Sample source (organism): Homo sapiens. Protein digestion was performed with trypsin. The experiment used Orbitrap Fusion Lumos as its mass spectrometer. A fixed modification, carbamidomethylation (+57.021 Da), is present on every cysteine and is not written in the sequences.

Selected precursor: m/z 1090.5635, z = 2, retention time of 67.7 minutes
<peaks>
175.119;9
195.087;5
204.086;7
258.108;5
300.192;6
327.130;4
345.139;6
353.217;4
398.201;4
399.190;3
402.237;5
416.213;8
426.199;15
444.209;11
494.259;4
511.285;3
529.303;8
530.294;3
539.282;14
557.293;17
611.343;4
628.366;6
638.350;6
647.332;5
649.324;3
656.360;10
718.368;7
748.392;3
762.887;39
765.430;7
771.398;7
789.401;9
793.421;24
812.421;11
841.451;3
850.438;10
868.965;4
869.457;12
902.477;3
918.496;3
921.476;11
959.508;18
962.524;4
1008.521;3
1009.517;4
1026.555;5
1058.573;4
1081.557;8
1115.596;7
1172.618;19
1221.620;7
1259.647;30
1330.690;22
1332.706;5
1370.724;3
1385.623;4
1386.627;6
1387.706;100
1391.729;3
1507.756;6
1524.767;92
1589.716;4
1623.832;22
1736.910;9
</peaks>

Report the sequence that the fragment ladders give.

For precursor m/z 1090.5635 and charge 2+: neutral mass 2179.112 Da.

y ions: C-terminus first, starting mass water plus a proton (19.018):
y1 175.119: +156.101 = R
y 647.332: +472.213 = a gap, left open
y 718.368: +71.036 = A
y 789.401: +71.033 = A
y 902.477: +113.076 = L/I
y 959.508: +57.031 = G
y 1058.573: +99.065 = V
y 1115.596: +57.023 = G
y 1172.618: +57.022 = G
y 1259.647: +87.029 = S
y 1330.690: +71.043 = A
y 1387.706: +57.016 = G
y 1524.767: +137.061 = H
y 1623.832: +99.065 = V
y 1736.910: +113.078 = L/I
Taking the last y ion from MH+ leaves 443.21 = a gap, left open

b ladder from the N-terminus, baseline proton = 1.007:
b 258.108: +257.101 = a gap that could be A + W, or C(+57.02) + P, or E + Q
b 345.139: +87.031 = S
b 444.209: +99.070 = V
b 557.293: +113.084 = L/I
b 656.360: +99.067 = V
b 793.421: +137.061 = H
b 850.438: +57.017 = G
b 921.476: +71.038 = A
b 1008.521: +87.045 = S
b 1221.620: +213.099 = a gap that could be N + V
b 1391.729: +170.109 = a gap that could be A + V, or G + L/I

Partial sequence: (257.101 Da)SVLVHGASGGVGLAA(472.213 Da)R. Mass does not tell L from I, so L stands for either.

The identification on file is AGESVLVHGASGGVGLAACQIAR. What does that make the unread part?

257.101 = AGE (calculated 257.101)
472.213 = C[+57.0215]QIA (calculated 472.210)
Calculated mass 2179.117 Da; observed 2179.112 Da.

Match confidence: high
Labelled peaks: 175.12 -> y(1); 647.33 -> y(5); 718.37 -> y(6); 789.40 -> y(7); 902.48 -> y(8); 959.51 -> y(9); 1058.57 -> y(10); 1115.60 -> y(11); 1172.62 -> y(12); 1259.65 -> y(13); 1330.69 -> y(14); 1387.71 -> y(15); 1524.77 -> y(16); 762.89 -> y(16)^2; 1623.83 -> y(17); 812.42 -> y(17)^2; 1736.91 -> y(18); 868.97 -> y(18)^2; 918.50 -> y(19)^2; 258.11 -> b(3); 345.14 -> b(4); 444.21 -> b(5); 557.29 -> b(6); 656.36 -> b(7); 793.42 -> b(8); 850.44 -> b(9); 921.48 -> b(10); 1008.52 -> b(11); 1221.62 -> b(14); 1391.73 -> b(16); 1507.76 -> y(16)-17; 327.13 -> b(4)-18; 426.20 -> b(5)-18; 539.28 -> b(6)-18; 638.35 -> b(7)-18; 416.21 -> a(5); 628.37 -> a(7); 1081.56 -> precursor-18^2; 195.09 -> int. HG; 300.19 -> int. SVL